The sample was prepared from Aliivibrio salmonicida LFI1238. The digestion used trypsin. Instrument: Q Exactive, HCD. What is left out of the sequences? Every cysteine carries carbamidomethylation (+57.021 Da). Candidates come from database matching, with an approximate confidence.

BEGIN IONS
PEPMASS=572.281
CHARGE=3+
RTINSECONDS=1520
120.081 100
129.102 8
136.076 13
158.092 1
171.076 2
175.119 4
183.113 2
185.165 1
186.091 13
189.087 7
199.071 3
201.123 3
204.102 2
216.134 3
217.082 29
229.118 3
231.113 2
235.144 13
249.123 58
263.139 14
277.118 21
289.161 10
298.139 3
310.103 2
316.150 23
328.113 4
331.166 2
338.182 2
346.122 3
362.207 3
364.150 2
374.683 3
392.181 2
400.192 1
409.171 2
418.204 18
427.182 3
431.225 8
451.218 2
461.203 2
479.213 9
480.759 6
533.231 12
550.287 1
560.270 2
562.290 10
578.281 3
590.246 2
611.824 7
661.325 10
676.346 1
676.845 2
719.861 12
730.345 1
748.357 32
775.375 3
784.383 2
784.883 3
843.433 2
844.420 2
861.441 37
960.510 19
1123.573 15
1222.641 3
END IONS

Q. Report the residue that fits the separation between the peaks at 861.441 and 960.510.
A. The gap is 99.069, which matches valine (V), residue mass 99.068.

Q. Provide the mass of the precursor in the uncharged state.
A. 1713.821 Da, i.e. (m/z − 1.00728) × 3.

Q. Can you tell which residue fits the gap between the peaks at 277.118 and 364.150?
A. With a residue mass of 87.032, serine (S) matches the gap of 87.032.

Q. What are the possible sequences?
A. FESEVYVLSKDEGGR (99%)

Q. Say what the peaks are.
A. 175.119 = y(1), 289.161 = y(3), 418.204 = y(4), 533.231 = y(5), 661.325 = y(6), 331.166 = y(6)(2+), 748.357 = y(7), 374.683 = y(7)(2+), 861.441 = y(8), 431.225 = y(8)(2+), 960.510 = y(9), 480.759 = y(9)(2+), 1123.573 = y(10), 562.290 = y(10)(2+), 1222.641 = y(11), 611.824 = y(11)(2+), 676.346 = y(12)(2+), 719.861 = y(13)(2+), 784.383 = y(14)(2+), 277.118 = b(2), 364.150 = b(3), 158.092 = y(1)-17, 400.192 = y(4)-18, 730.345 = y(7)-18, 843.433 = y(8)-18, 844.420 = y(8)-17, 775.375 = y(14)-18(2+), 249.123 = a(2), 183.113 = internal LS-18, 189.087 = internal ES-28, 199.071 = internal ES-18, 201.123 = internal LS, 216.134 = internal SK, 217.082 = internal ES, 229.118 = internal EV, 235.144 = internal VY-28, 263.139 = internal VY, 298.139 = internal SEV-18, 316.150 = internal SEV, 328.113 = internal ESE-18, 346.122 = internal ESE, 362.207 = internal VYV, 392.181 = internal EVY, 479.213 = internal SEVY, 120.081 = immonium F, 136.076 = immonium Y, 676.845 = y(12)(2+) M+1, 784.883 = y(14)(2+) M+1

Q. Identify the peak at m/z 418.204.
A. It is y(4) at m/z 418.204: the last 4 residues (EGGR), charge 1+.

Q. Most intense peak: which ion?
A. m/z 120.081, ion immonium F, the immonium ion of phenylalanine.

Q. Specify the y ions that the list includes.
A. y1, y3, y4, y5, y6, y7, y8, y9, y10, y11, y12, y13 and y14.

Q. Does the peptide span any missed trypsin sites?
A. Missed cleavage count: 1; located after K10.